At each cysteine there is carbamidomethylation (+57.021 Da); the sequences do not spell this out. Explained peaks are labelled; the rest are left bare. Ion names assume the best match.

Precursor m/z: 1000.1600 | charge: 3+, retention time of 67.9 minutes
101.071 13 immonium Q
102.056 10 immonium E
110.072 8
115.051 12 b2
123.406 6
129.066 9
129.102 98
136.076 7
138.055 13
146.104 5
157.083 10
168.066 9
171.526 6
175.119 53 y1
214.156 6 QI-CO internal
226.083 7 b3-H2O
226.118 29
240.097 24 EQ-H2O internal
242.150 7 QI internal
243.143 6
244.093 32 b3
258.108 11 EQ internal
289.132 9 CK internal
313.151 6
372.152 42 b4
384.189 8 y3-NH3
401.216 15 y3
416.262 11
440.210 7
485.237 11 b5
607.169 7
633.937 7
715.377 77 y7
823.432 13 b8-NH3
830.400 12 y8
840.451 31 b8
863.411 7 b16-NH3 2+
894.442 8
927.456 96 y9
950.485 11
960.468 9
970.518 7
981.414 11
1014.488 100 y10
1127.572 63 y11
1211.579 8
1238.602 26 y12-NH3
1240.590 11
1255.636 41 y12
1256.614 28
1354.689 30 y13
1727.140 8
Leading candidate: GGEQINKIQQDSGCKVQISPDSGGLPER picked at isotope +1 (80%) or GGEQINKIQQ(+0.98)DSGCKVQISPDSGGLPER (5%) or none of these (15%)
The extra dalton could be deamidation or an isotope peak.
From protein: Far upstream element-binding protein 2 (KHSRP, Q92945)

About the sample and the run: Sample from Homo sapiens. Sample conditions: material: peripheral blood mononuclear cells; treatment: inflammatory stimulation; extract: cytoplasmic protein fraction; method: Q Exactive, shotgun LC-MS/MS. The digest was prepared with trypsin. How were the ions fragmented? By HCD.